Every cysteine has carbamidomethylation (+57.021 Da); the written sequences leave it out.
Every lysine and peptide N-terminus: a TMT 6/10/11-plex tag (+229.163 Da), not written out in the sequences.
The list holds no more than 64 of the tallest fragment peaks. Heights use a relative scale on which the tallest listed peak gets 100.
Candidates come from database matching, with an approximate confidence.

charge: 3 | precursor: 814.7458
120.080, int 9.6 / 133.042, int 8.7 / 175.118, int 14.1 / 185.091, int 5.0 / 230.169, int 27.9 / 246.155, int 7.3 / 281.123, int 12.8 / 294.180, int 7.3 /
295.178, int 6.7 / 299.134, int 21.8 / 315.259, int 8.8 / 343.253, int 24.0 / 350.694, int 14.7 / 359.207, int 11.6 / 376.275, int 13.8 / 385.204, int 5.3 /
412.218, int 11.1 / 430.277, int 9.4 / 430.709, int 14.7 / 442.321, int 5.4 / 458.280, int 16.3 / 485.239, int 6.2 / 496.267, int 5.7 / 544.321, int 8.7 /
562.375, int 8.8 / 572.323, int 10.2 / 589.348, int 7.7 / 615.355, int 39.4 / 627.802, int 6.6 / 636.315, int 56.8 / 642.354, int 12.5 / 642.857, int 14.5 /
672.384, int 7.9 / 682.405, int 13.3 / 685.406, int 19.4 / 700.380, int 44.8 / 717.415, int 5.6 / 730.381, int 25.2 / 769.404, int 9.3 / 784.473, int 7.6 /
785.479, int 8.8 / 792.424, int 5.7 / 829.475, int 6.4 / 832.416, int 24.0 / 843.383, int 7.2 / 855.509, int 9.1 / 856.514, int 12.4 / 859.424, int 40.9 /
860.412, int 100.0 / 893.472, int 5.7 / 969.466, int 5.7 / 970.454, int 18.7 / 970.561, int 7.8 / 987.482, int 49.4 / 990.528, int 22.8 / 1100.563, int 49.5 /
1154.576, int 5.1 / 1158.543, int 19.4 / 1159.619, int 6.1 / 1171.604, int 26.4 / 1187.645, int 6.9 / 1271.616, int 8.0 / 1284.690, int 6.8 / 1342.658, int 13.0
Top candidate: IDNQCPSNLAIQEN(+0.98)ANALAR - 99%
Calculated monoisotopic mass: 2441.2172 Da | Mass error: -0.7 ppm | Explained intensity: 66% | Backbone bonds with an ion: 16 of 19 | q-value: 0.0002 | Source protein: Fructose-bisphosphate aldolase (ALDOB, A0ABI7WN22) | Residues: 182-201 | Precursor neutral mass: 2441.216 Da
Interpreted peaks: 133.042 imm C(cam) | 175.118 y1 | 185.091 PS internal | 230.169 whole tag | 246.155 y2 | 281.123 PSN-H2O internal | 299.134 PSN internal | 315.259 a1 | 343.253 b1 | 412.218 PSNL internal | 430.277 y4 | 458.280 b2 | 485.239 y9-H2O++ | 544.321 y5 | 572.323 b3 | 615.355 y6 | 672.384 a4 | 700.380 b4 | 730.381 y7 | 832.416 a5 | 843.383 b5-NH3 | 859.424 y8 | 860.412 b5 | 969.466 y9-H2O | 970.454 y9-NH3 | 987.482 y9 | 1100.563 y10 | 1154.576 y11-NH3 | 1158.543 b8 | 1171.604 y11 | 1271.616 b9 | 1284.690 y12 | 1342.658 b10

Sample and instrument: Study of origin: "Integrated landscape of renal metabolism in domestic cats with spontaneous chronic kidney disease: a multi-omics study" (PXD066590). The biological source of the sample is Felis catus. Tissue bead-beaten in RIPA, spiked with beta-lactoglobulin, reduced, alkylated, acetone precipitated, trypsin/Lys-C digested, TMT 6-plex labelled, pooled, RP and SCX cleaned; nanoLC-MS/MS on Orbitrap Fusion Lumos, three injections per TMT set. Sample details: material: kidney cortex. The digestion used trypsin. Tandem mass spectra were obtained on Orbitrap Fusion Lumos.